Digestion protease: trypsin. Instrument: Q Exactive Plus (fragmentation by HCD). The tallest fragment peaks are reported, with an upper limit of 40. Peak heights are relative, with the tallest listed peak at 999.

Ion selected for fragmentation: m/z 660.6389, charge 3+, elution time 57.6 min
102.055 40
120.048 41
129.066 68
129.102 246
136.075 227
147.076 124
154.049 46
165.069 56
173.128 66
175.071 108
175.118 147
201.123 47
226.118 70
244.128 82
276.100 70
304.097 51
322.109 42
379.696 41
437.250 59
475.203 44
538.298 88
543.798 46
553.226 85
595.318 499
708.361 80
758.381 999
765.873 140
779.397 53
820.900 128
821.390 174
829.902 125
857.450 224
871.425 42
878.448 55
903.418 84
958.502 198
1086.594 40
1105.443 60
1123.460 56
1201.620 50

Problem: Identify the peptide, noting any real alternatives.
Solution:
1. SSM[Oxidation]QDDVDKTVYGTYVR [high, 99%]

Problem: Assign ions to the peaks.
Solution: 175.118 [y1], 437.250 [y3], 538.298 [y4], 595.318 [y5], 758.381 [y6], 379.696 [y6++], 857.450 [y7], 958.502 [y8], 1086.594 [y9], 543.798 [y9++], 1201.620 [y10], 708.361 [y12++], 765.873 [y13++], 829.902 [y14++], 903.418 [y15++], 175.071 [b2], 322.109 [b3], 1123.460 [b10], 820.900 [y14-H2O++], 821.390 [y14-NH3++], 871.425 [y15-CH4SO++], 304.097 [b3-H2O], 1105.443 [b10-H2O], 553.226 [b10-H2O++], 147.076 [a2], 173.128 [TV-CO internal], 201.123 [TV internal], 244.128 [DK internal], 276.100 [M[Oxidation]Q internal], 136.075 [Imm-Y]

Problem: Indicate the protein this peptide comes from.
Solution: Beta-fructofuranosidase (AXG93_411s1070, A0A176VH93), residues 612 to 628; it is shared, with other genes numbering 1.

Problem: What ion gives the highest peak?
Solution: m/z 758.381 is due to y6, that is, the last 6 residues (YGTYVR), charge 1+.

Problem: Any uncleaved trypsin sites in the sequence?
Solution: Yes, 1; the enzyme did not cut after K9.